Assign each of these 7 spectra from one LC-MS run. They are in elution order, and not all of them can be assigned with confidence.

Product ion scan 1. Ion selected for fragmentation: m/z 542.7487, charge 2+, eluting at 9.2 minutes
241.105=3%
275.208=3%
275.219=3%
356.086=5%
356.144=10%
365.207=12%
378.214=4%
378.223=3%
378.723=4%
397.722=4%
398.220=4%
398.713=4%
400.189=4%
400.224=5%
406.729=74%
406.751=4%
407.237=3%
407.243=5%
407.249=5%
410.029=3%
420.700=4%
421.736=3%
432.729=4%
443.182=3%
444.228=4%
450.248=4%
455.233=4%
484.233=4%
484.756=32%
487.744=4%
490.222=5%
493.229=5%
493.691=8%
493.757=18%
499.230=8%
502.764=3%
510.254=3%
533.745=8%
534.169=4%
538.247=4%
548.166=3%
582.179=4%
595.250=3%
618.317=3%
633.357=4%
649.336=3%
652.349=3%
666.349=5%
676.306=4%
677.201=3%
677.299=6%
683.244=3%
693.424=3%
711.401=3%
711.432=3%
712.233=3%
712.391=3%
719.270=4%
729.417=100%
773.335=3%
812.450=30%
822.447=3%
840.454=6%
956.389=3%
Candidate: SST(+79.97)PEEVKK
P(correct): 95%
Matched intensity: 57% | Measured neutral mass: 1083.483 Da
Assigned peaks:
241.105=3% n/a
275.208=3% y2
275.219=3% n/a
356.086=5% b3
356.144=10% PEE internal
365.207=12% y6 2+
378.214=4% n/a
378.223=3% n/a
378.723=4% n/a
397.722=4% n/a
398.220=4% n/a
398.713=4% n/a
400.189=4% n/a
400.224=5% n/a
406.729=74% y7-H3PO4 2+
406.751=4% n/a
407.237=3% n/a
407.243=5% n/a
407.249=5% n/a
410.029=3% n/a
420.700=4% n/a
421.736=3% n/a
432.729=4% n/a
443.182=3% n/a
444.228=4% n/a
450.248=4% y8-H3PO4 2+
455.233=4% n/a
484.233=4% n/a
484.756=32% n/a
487.744=4% n/a
490.222=5% y8-H2O 2+
493.229=5% n/a
493.691=8% n/a
493.757=18% parent-H3PO4 2+
499.230=8% y8 2+
502.764=3% n/a
510.254=3% n/a
533.745=8% parent-H2O 2+
534.169=4% n/a
538.247=4% n/a
548.166=3% n/a
582.179=4% b5
595.250=3% n/a
618.317=3% n/a
633.357=4% n/a
649.336=3% n/a
652.349=3% n/a
666.349=5% n/a
676.306=4% n/a
677.201=3% n/a
677.299=6% n/a
683.244=3% n/a
693.424=3% n/a
711.401=3% y6-H2O
711.432=3% n/a
712.233=3% n/a
712.391=3% y6-NH3
719.270=4% n/a
729.417=100% y6
773.335=3% n/a
812.450=30% y7-H3PO4
822.447=3% n/a
840.454=6% n/a
956.389=3% n/a

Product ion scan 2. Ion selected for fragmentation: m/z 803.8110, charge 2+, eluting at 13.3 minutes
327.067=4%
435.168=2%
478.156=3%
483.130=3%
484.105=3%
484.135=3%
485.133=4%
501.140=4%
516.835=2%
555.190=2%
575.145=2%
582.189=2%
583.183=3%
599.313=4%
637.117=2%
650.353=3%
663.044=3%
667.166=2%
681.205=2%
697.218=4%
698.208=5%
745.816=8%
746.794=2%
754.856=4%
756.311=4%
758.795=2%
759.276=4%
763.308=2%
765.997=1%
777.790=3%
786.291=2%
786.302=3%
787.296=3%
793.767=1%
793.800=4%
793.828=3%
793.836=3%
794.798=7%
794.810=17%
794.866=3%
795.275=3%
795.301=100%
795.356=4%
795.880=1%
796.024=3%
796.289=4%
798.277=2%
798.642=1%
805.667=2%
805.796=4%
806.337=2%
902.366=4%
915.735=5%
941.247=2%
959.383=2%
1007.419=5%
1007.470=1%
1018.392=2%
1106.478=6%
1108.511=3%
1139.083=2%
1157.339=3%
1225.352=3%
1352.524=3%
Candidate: QEY(+79.97)VDY(+79.97)SESAKK
P(correct): 60%
Measured neutral mass: 1605.607 Da
Assigned peaks:
327.067=4% n/a
435.168=2% n/a
478.156=3% n/a
483.130=3% b3-H2O
484.105=3% b3-NH3
484.135=3% n/a
485.133=4% n/a
501.140=4% b3
516.835=2% n/a
555.190=2% n/a
575.145=2% n/a
582.189=2% b4-H2O
583.183=3% b4-NH3
599.313=4% n/a
637.117=2% n/a
650.353=3% n/a
663.044=3% n/a
667.166=2% n/a
681.205=2% n/a
697.218=4% b5-H2O
698.208=5% b5-NH3
745.816=8% n/a
746.794=2% n/a
754.856=4% n/a
756.311=4% n/a
758.795=2% n/a
759.276=4% n/a
763.308=2% n/a
765.997=1% n/a
777.790=3% n/a
786.291=2% n/a
786.302=3% n/a
787.296=3% n/a
793.767=1% n/a
793.800=4% n/a
793.828=3% n/a
793.836=3% n/a
794.798=7% parent-H2O 2+
794.810=17% n/a
794.866=3% n/a
795.275=3% n/a
795.301=100% parent-NH3 2+
795.356=4% n/a
795.880=1% n/a
796.024=3% n/a
796.289=4% n/a
798.277=2% n/a
798.642=1% n/a
805.667=2% n/a
805.796=4% n/a
806.337=2% n/a
902.366=4% n/a
915.735=5% n/a
941.247=2% b6-NH3
959.383=2% n/a
1007.419=5% y8
1007.470=1% n/a
1018.392=2% n/a
1106.478=6% y9
1108.511=3% n/a
1139.083=2% n/a
1157.339=3% n/a
1225.352=3% n/a
1352.524=3% n/a

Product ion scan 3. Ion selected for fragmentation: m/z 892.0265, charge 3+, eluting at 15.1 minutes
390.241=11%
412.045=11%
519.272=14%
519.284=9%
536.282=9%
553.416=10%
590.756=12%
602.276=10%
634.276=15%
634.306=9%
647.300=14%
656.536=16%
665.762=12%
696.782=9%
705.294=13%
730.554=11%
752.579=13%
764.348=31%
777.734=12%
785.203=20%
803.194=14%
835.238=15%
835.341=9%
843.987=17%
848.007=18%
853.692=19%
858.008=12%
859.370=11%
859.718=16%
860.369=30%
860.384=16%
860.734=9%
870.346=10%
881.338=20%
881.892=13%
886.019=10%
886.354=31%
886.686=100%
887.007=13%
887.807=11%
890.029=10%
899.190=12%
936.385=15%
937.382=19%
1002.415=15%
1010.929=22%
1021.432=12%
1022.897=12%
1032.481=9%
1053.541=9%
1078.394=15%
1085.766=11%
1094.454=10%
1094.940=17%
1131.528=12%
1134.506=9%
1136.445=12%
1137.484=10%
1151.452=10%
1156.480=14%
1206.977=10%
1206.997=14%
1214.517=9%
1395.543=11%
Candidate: NGSLDS(+79.97)PGKQDTEEDEEEDEKDK
P(correct): 75%
Lower-ranked matches: NGS(+79.97)LDSPGKQDTEEDEEEDEKDK (confidence 15%)
Too few site-determining ions to place the modification firmly.
Measured neutral mass: 2673.058 Da
Assigned peaks, assuming the first:
390.241=11% y3
412.045=11% n/a
519.272=14% y4
519.284=9% n/a
536.282=9% n/a
553.416=10% n/a
590.756=12% n/a
602.276=10% n/a
634.276=15% n/a
634.306=9% y5
647.300=14% n/a
656.536=16% n/a
665.762=12% n/a
696.782=9% b13-NH3 2+
705.294=13% b13 2+
730.554=11% n/a
752.579=13% n/a
764.348=31% n/a
777.734=12% n/a
785.203=20% n/a
803.194=14% n/a
835.238=15% n/a
835.341=9% n/a
843.987=17% n/a
848.007=18% n/a
853.692=19% n/a
858.008=12% n/a
859.370=11% parent-H3PO4 3+
859.718=16% n/a
860.369=30% n/a
860.384=16% n/a
860.734=9% n/a
870.346=10% n/a
881.338=20% n/a
881.892=13% n/a
886.019=10% parent-H2O 3+
886.354=31% parent-NH3 3+
886.686=100% n/a
887.007=13% n/a
887.807=11% n/a
890.029=10% n/a
899.190=12% n/a
936.385=15% b9
937.382=19% n/a
1002.415=15% y17-NH3 2+
1010.929=22% y17 2+
1021.432=12% y8
1022.897=12% n/a
1032.481=9% n/a
1053.541=9% n/a
1078.394=15% b19 2+
1085.766=11% n/a
1094.454=10% n/a
1094.940=17% n/a
1131.528=12% n/a
1134.506=9% n/a
1136.445=12% y9
1137.484=10% n/a
1151.452=10% n/a
1156.480=14% n/a
1206.977=10% b21 2+
1206.997=14% n/a
1214.517=9% n/a
1395.543=11% n/a

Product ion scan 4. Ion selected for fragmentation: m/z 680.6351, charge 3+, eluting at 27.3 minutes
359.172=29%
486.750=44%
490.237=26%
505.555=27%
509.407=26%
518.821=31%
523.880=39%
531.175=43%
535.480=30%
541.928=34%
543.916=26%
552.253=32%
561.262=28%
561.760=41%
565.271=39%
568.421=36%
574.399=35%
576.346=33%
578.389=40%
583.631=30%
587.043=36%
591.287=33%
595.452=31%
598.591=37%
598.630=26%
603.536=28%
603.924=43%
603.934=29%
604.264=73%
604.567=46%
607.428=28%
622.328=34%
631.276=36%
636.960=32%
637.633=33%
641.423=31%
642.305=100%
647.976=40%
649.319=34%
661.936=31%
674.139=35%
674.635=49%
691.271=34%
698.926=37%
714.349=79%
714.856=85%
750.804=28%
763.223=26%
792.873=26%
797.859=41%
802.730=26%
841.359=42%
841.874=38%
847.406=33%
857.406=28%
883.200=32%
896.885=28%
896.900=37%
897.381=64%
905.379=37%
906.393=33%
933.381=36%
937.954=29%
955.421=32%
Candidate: MVQSS(+79.97)PPISGEDNKWER
P(correct): 80%
Lower-ranked matches: MVQS(+79.97)SPPISGEDNKWER (confidence 5%)
Too few site-determining ions to place the modification firmly.
Measured neutral mass: 2038.883 Da
Assigned peaks, assuming the first:
359.172=29% b3
486.750=44% n/a
490.237=26% y3
505.555=27% n/a
509.407=26% n/a
518.821=31% n/a
523.880=39% n/a
531.175=43% n/a
535.480=30% n/a
541.928=34% n/a
543.916=26% n/a
552.253=32% n/a
561.262=28% n/a
561.760=41% n/a
565.271=39% n/a
568.421=36% n/a
574.399=35% n/a
576.346=33% n/a
578.389=40% n/a
583.631=30% n/a
587.043=36% n/a
591.287=33% n/a
595.452=31% n/a
598.591=37% n/a
598.630=26% n/a
603.536=28% n/a
603.924=43% y15 3+
603.934=29% n/a
604.264=73% y15 3+ isotope
604.567=46% n/a
607.428=28% n/a
622.328=34% n/a
631.276=36% n/a
636.960=32% n/a
637.633=33% n/a
641.423=31% n/a
642.305=100% n/a
647.976=40% parent-H3PO4 3+
649.319=34% n/a
661.936=31% n/a
674.139=35% n/a
674.635=49% parent-H2O 3+
691.271=34% n/a
698.926=37% n/a
714.349=79% y12 2+
714.856=85% y12 2+ isotope
750.804=28% n/a
763.223=26% n/a
792.873=26% n/a
797.859=41% y13 2+
802.730=26% n/a
841.359=42% y14 2+
841.874=38% n/a
847.406=33% y6
857.406=28% n/a
883.200=32% n/a
896.885=28% y15-NH3 2+
896.900=37% n/a
897.381=64% n/a
905.379=37% y15 2+
906.393=33% n/a
933.381=36% b16 2+
937.954=29% n/a
955.421=32% n/a

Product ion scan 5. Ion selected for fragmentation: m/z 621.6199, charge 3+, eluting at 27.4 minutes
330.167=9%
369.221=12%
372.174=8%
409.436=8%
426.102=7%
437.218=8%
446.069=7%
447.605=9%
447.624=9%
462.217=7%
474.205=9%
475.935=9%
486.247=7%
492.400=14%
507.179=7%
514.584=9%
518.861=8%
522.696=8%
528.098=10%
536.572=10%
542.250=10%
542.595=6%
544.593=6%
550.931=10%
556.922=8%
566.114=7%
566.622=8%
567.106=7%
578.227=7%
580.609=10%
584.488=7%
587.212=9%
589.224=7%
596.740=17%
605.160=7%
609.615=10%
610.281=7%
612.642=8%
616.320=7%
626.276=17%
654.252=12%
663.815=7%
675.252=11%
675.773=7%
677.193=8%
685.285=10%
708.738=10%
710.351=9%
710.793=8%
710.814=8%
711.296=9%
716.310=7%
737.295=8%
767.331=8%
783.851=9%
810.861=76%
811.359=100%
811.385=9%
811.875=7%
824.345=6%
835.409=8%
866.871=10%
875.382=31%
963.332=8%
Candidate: IESLIDRDY(+79.97)MERDK
P(correct): 90%
Matched intensity: 38% | Measured neutral mass: 1861.838 Da
Assigned peaks:
330.167=9% b3
369.221=12% n/a
372.174=8% n/a
409.436=8% n/a
426.102=7% n/a
437.218=8% n/a
446.069=7% n/a
447.605=9% n/a
447.624=9% n/a
462.217=7% n/a
474.205=9% n/a
475.935=9% n/a
486.247=7% n/a
492.400=14% n/a
507.179=7% n/a
514.584=9% n/a
518.861=8% n/a
522.696=8% n/a
528.098=10% n/a
536.572=10% n/a
542.250=10% n/a
542.595=6% n/a
544.593=6% n/a
550.931=10% n/a
556.922=8% n/a
566.114=7% n/a
566.622=8% n/a
567.106=7% n/a
578.227=7% n/a
580.609=10% n/a
584.488=7% n/a
587.212=9% n/a
589.224=7% n/a
596.740=17% y8 2+
605.160=7% n/a
609.615=10% n/a
610.281=7% n/a
612.642=8% n/a
616.320=7% n/a
626.276=17% n/a
654.252=12% y9 2+
663.815=7% n/a
675.252=11% n/a
675.773=7% n/a
677.193=8% n/a
685.285=10% n/a
708.738=10% n/a
710.351=9% n/a
710.793=8% y10 2+
710.814=8% n/a
711.296=9% y10 2+ isotope
716.310=7% n/a
737.295=8% n/a
767.331=8% y11 2+
783.851=9% n/a
810.861=76% y12 2+
811.359=100% y12 2+ isotope
811.385=9% n/a
811.875=7% n/a
824.345=6% n/a
835.409=8% n/a
866.871=10% y13-NH3 2+
875.382=31% y13 2+
963.332=8% n/a

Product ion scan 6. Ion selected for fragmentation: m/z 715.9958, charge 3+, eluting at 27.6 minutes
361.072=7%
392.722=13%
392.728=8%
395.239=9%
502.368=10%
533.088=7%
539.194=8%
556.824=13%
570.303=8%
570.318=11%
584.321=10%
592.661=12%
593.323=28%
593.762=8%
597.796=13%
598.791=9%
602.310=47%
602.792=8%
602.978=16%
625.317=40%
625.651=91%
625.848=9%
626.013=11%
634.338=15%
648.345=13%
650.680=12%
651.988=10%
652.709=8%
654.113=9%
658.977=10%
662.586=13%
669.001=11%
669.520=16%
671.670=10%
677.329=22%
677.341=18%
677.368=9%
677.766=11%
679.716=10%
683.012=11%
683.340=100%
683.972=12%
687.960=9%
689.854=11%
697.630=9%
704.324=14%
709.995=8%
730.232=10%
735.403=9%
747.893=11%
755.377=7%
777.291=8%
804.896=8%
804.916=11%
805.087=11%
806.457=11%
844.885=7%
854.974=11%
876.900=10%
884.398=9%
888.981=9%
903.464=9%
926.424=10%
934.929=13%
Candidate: SSS(+79.97)PVTELASRS(+79.97)PIRQDR
P(correct): 45%
Lower-ranked matches: S(+79.97)SSPVTELASRS(+79.97)PIRQDR (confidence 15%); SS(+79.97)SPVTELASRS(+79.97)PIRQDR (confidence 15%); SSS(+79.97)PVTELAS(+79.97)RSPIRQDR (confidence 5%)
Too few site-determining ions to place the modification firmly.
Measured neutral mass: 2144.966 Da
Assigned peaks, assuming the first:
361.072=7% n/a
392.722=13% y6 2+
392.728=8% n/a
395.239=9% n/a
502.368=10% n/a
533.088=7% n/a
539.194=8% n/a
556.824=13% n/a
570.303=8% n/a
570.318=11% n/a
584.321=10% y10-H3PO4 2+
592.661=12% n/a
593.323=28% n/a
593.762=8% n/a
597.796=13% y9 2+
598.791=9% n/a
602.310=47% y15 3+
602.792=8% n/a
602.978=16% n/a
625.317=40% n/a
625.651=91% n/a
625.848=9% n/a
626.013=11% n/a
634.338=15% n/a
648.345=13% n/a
650.680=12% n/a
651.988=10% n/a
652.709=8% n/a
654.113=9% n/a
658.977=10% n/a
662.586=13% n/a
669.001=11% n/a
669.520=16% n/a
671.670=10% n/a
677.329=22% n/a
677.341=18% n/a
677.368=9% n/a
677.766=11% n/a
679.716=10% n/a
683.012=11% n/a
683.340=100% parent-H3PO4 3+
683.972=12% n/a
687.960=9% n/a
689.854=11% y11 2+
697.630=9% n/a
704.324=14% n/a
709.995=8% parent-H2O 3+
730.232=10% n/a
735.403=9% n/a
747.893=11% n/a
755.377=7% n/a
777.291=8% n/a
804.896=8% y13 2+
804.916=11% n/a
805.087=11% n/a
806.457=11% n/a
844.885=7% n/a
854.974=11% n/a
876.900=10% n/a
884.398=9% n/a
888.981=9% n/a
903.464=9% n/a
926.424=10% n/a
934.929=13% n/a

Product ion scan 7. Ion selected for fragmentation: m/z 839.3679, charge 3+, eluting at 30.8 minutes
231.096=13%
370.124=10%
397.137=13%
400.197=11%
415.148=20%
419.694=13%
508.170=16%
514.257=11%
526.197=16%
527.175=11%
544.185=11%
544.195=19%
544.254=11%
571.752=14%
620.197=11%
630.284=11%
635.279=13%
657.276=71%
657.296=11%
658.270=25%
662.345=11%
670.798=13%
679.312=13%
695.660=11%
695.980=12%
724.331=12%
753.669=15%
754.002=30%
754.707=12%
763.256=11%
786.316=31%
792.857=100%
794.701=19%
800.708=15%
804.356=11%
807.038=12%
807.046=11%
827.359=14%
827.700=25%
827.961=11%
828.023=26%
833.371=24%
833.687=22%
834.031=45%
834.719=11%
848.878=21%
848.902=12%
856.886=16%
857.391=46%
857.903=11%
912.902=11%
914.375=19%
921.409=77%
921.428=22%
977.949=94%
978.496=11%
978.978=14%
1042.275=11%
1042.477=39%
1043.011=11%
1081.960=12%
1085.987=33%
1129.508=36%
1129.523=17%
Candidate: EESSELEQPFAQDTSS(+79.97)VGPDRK
P(correct): 55%
Lower-ranked matches: EESSELEQPFAQDTS(+79.97)SVGPDRK (confidence 25%); EESSELEQPFAQDT(+79.97)SSVGPDRK (confidence 10%)
Too few site-determining ions to place the modification firmly.
Measured neutral mass: 2515.082 Da
Assigned peaks, assuming the first:
231.096=13% a2
370.124=10% n/a
397.137=13% n/a
400.197=11% n/a
415.148=20% b4-H2O
419.694=13% y7 2+
508.170=16% n/a
514.257=11% n/a
526.197=16% n/a
527.175=11% n/a
544.185=11% b5-H2O
544.195=19% n/a
544.254=11% n/a
571.752=14% n/a
620.197=11% n/a
630.284=11% n/a
635.279=13% y11 2+
657.276=71% b6-H2O
657.296=11% n/a
658.270=25% n/a
662.345=11% n/a
670.798=13% y12 2+
679.312=13% n/a
695.660=11% n/a
695.980=12% n/a
724.331=12% y19 3+
753.669=15% n/a
754.002=30% n/a
754.707=12% n/a
763.256=11% n/a
786.316=31% b7-H2O
792.857=100% y14 2+
794.701=19% n/a
800.708=15% n/a
804.356=11% n/a
807.038=12% n/a
807.046=11% n/a
827.359=14% n/a
827.700=25% n/a
827.961=11% n/a
828.023=26% n/a
833.371=24% parent-H2O 3+
833.687=22% parent-NH3 3+
834.031=45% n/a
834.719=11% n/a
848.878=21% n/a
848.902=12% n/a
856.886=16% y15 2+
857.391=46% n/a
857.903=11% n/a
912.902=11% y16-NH3 2+
914.375=19% b8-H2O
921.409=77% y16 2+
921.428=22% n/a
977.949=94% y17 2+
978.496=11% n/a
978.978=14% n/a
1042.275=11% n/a
1042.477=39% y18 2+
1043.011=11% n/a
1081.960=12% n/a
1085.987=33% y19 2+
1129.508=36% y20 2+
1129.523=17% n/a

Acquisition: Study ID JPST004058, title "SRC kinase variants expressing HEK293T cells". Sampled organism(s): Homo sapiens. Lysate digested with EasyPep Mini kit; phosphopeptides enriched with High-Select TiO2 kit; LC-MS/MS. Experimental condition: strain: HEK293T; material: cell lysate; extract: TiO2 phosphopeptide enrichment. Proteins were subjected to digestion with trypsin.